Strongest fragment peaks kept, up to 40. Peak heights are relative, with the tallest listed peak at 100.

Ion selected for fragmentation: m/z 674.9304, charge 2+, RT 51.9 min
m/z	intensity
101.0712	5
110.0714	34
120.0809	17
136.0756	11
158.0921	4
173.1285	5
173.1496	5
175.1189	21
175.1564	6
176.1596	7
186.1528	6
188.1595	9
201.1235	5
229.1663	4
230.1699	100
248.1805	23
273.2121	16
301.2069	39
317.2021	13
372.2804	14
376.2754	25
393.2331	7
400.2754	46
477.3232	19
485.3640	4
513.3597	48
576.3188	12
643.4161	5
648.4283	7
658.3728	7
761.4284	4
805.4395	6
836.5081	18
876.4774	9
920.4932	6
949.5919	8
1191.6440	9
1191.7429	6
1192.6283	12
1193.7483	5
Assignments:
376.2754 → y1
477.3232 → y2
836.5081 → y5
949.5919 → y6
301.2069 → b1
400.2754 → b2
513.3597 → b3
273.2121 → a1
372.2804 → a2
485.3640 → a3
173.1285 → int VT-CO
201.1235 → int VT
136.0756 → immonium Y
230.1699 → cleaved tag
Possible peptides:
#1 (tmt)-AVLYPVTK(tmt) (0.98)
Formula: C59[13C]8H111N11[15N]2O15; Mass error: -5.1 ppm; From protein: Rho-related GTP-binding protein RhoG (rhogd, I3KXP1); Precursor neutral mass: 1347.846 Da

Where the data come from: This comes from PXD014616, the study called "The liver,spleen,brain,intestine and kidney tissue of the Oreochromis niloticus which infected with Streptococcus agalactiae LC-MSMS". Sample species: Oreochromis niloticus niloticus. Sample details: fraction: 10. Proteins were proteolysed with trypsin. Spectra from Q Exactive, fragmentation method HCD.